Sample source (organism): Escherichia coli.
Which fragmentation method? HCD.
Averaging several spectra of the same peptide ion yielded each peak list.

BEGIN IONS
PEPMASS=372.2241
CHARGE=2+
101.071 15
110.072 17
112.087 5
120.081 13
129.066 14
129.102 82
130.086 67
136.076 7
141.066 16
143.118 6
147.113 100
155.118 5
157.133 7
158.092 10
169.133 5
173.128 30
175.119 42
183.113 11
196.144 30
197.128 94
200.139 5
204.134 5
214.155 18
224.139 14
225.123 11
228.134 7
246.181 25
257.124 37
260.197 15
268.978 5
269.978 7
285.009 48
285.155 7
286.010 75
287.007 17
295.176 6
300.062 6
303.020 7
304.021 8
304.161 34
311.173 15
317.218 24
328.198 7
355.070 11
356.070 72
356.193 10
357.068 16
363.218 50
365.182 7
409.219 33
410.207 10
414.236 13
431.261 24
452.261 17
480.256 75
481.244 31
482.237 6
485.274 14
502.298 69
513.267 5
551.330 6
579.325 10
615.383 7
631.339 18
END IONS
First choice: QLANAVK
Confidence: 99%
Modifications: none
Formula: C32H58N10O10
Backbone bonds with an ion: 6 of 6
From protein: Phospho-2-dehydro-3-deoxyheptonate aldolase, Phe-sensitive (aroG, P0AB91)
Protein positions: 340-346
Organism: Escherichia coli
Fragment ions: a1 = 101.071; y1-H2O = 129.102; y1-NH3 = 130.086; y1 = 147.113; a2 = 214.155; b2-H2O = 224.139; b2-NH3 = 225.123; y2 = 246.181; int. ANA = 257.124; int. NAV = 285.155; b3-H2O = 295.176; y3 = 317.218; int. ANAV = 356.193; parent-H2O^2+ = 363.218; b4-H2O = 409.219; b4-NH3 = 410.207; y4-NH3 = 414.236; y4 = 431.261; b5-H2O = 480.256; b5-NH3 = 481.244; y5-NH3 = 485.274; y5 = 502.298; b6-H2O = 579.325; y6 = 615.383